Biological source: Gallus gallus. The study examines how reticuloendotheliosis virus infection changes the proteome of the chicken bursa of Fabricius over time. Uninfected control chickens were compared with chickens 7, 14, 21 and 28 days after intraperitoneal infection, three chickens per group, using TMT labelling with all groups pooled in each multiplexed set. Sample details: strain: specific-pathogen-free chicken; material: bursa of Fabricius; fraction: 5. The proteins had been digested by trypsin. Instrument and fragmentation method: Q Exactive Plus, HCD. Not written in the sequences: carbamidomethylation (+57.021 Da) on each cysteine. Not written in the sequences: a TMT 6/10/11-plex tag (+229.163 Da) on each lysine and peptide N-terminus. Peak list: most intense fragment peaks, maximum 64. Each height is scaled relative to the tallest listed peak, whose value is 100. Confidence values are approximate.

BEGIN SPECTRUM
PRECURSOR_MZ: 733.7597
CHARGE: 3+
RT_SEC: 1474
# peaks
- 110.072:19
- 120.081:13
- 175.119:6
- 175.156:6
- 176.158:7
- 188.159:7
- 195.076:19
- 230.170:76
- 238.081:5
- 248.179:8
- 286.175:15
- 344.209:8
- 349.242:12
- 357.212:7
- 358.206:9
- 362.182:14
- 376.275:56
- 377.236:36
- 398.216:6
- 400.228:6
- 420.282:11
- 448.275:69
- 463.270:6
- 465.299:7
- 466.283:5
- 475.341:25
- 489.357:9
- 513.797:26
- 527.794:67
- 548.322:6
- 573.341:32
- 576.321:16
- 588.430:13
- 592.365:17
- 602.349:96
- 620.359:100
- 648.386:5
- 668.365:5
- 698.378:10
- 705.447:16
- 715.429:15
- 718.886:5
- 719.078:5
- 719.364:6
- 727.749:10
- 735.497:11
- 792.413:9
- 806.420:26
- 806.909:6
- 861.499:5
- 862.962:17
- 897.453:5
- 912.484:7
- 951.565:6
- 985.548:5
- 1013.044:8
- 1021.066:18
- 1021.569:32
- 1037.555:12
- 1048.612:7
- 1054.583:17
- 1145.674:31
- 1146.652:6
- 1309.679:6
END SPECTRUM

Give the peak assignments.
376.275 y1
475.341 y2
588.430 y3
735.497 y4
951.565 y6
1048.612 y7
1145.674 y8
573.341 y8++
344.209 b1
358.206 b4++
463.270 b6++
1054.583 b7
527.794 b7++
576.321 b8++
668.365 b10++
806.420 b12++
862.962 b13++
698.378 b4-NH3
398.216 b5-NH3++
1037.555 b7-NH3
727.749 prec-H2O+++
120.081 immonium F
230.170 cleaved tag

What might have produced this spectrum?
NTNRPLEPPSEFIVK (near certain)

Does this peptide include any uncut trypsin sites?
Zero missed sites.

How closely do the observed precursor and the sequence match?
Computed m/z 733.7561, giving +4.9 ppm error.